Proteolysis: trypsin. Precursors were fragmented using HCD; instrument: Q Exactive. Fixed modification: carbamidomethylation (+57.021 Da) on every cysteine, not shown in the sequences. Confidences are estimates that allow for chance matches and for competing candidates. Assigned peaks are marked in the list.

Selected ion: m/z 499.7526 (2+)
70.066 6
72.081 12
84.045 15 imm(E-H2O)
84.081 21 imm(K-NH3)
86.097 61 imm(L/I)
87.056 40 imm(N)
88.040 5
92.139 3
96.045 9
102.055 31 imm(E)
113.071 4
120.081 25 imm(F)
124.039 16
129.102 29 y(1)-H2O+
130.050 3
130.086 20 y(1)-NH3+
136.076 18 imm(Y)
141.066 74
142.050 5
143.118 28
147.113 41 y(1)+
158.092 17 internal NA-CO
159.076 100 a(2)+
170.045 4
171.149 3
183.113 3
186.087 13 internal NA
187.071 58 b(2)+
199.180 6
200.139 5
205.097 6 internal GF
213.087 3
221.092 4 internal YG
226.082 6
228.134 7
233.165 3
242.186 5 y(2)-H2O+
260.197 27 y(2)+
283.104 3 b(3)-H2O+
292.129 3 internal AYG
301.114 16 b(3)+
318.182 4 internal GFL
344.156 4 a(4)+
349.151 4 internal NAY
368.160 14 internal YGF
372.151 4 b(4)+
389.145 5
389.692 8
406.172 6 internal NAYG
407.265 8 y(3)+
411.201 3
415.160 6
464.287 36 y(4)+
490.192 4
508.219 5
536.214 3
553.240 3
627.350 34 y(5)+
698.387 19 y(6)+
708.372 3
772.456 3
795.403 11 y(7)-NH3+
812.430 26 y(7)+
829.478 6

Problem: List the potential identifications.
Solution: GENAYGFLK
Match confidence: very high, 99%

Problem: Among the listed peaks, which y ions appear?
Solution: y1, y2, y3, y4, y5, y6 and y7.